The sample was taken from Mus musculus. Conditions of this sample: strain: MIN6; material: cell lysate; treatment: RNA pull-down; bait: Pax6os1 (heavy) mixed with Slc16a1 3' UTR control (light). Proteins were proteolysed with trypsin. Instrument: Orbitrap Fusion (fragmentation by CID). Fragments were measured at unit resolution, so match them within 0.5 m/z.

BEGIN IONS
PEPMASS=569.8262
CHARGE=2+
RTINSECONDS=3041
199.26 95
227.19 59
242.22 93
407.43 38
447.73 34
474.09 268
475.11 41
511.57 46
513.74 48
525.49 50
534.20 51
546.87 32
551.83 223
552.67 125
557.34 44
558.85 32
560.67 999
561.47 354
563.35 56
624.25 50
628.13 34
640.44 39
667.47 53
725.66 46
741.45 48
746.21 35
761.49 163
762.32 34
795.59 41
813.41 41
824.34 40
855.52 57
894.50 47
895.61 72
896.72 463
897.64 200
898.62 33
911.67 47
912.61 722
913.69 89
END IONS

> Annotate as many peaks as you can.
640.44,y5+
741.45,y6+ +T
912.61,y8+ +GN
227.19,b2+ +II
894.50,y8-H2O+
199.26,a2+
560.67,prec-H2O++
913.69,y8+ M+1

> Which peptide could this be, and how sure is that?
  IIGNTENLVR(+10) (prob. 0.99)

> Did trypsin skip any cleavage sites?
There are none.

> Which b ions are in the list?
b2.

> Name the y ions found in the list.
y5, y6 and y8.

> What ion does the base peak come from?
The ion observed at m/z 560.67 is prec-H2O++. It represents the whole peptide after loss of water.